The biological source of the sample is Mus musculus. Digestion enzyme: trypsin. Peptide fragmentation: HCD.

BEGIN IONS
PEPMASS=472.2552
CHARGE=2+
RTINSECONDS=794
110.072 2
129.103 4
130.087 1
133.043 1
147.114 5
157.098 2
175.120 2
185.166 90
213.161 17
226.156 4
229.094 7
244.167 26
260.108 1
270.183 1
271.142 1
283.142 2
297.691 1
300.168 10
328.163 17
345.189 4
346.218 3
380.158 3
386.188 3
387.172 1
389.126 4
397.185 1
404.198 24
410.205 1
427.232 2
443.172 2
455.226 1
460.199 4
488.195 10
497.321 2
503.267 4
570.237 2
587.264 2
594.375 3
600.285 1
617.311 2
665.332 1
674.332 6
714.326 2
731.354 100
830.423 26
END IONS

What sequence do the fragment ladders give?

Precursor m/z 472.2552 at 2+ works out to 942.496 Da neutral mass.

The y ladder begins at 19.018 (water plus a proton) and is read from the C-terminus:
y1 147.114: +128.096 = K
y2 244.167: +97.053 = P
y3 404.198: +160.031 = C(+57.02)
y4 503.267: +99.069 = V
y5 617.311: +114.044 = N
y6 674.332: +57.021 = G
y7 731.354: +57.022 = G
y8 830.423: +99.069 = V
End of the y ladder to MH+: 113.08 = L/I

Reading the b ions from the N-terminus, with a proton (1.007) as the start:
b2 213.161: +212.154 = a gap that fits L/I + V (order open)
b3 270.183: +57.022 = G

Peptide matched to the spectrum: IVGGNVC[Carbamidomethyl]PK, computed mass 942.496 Da. These steps cannot tell L from I.

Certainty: very high, 99%
Peak assignments: 129.103 y1-H2O+ | 130.087 y1-NH3+ | 133.043 C(cam) immonium | 147.114 y1+ | 157.098 internal VG | 185.166 a2+ | 213.161 b2+ | 226.156 y2-H2O+ | 229.094 internal GGN | 244.167 y2+ | 260.108 internal VC[Carbamidomethyl] | 270.183 b3+ | 271.142 internal GNV | 328.163 internal VGGN | 386.188 y3-H2O+ | 387.172 y3-NH3+ | 404.198 y3+ | 503.267 y4+ | 600.285 y5-NH3+ | 617.311 y5+ | 674.332 y6+ | 714.326 y7-NH3+ | 731.354 y7+ | 830.423 y8+